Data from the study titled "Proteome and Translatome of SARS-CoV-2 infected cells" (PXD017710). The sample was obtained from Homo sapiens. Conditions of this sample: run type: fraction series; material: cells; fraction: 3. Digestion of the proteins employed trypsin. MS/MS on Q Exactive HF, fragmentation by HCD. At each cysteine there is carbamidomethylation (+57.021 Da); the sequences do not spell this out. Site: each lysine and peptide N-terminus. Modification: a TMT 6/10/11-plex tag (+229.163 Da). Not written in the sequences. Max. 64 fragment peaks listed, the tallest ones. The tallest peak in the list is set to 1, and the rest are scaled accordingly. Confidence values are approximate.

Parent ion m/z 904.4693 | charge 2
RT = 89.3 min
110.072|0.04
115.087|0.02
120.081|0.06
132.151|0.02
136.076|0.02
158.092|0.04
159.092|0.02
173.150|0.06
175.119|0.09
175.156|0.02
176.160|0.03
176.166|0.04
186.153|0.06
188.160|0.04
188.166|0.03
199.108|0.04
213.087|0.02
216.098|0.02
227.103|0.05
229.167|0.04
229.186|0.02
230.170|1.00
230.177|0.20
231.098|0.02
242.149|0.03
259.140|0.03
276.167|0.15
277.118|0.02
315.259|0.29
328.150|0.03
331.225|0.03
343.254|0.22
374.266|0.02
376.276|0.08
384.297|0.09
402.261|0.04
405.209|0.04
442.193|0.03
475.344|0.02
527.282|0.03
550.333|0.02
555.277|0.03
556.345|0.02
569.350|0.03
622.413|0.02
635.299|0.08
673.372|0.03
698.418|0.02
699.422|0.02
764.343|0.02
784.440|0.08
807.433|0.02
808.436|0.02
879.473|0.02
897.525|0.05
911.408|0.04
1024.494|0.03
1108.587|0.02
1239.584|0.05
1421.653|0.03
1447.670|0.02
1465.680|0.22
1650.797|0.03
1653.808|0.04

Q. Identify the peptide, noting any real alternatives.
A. LPETNLFETEETR - confident

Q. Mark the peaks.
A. 230.170 tag ion | 315.259 a1 | 343.254 b1 | 1465.680 y12 | 276.167 y2 | 175.119 y1 | 635.299 y5 | 784.440 b5 | 120.081 imm(F) | 1239.584 y10 | 897.525 b6 | 158.092 y1-NH3 | 911.408 y7 | 405.209 y3 | 442.193 internal PETN | 1024.494 y8 | 569.350 b3 | 259.140 y2-NH3 | 555.277 internal PETNL | 328.150 internal PET | 764.343 y6 | 1447.670 y12-H2O

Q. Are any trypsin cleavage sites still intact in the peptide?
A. No site was missed.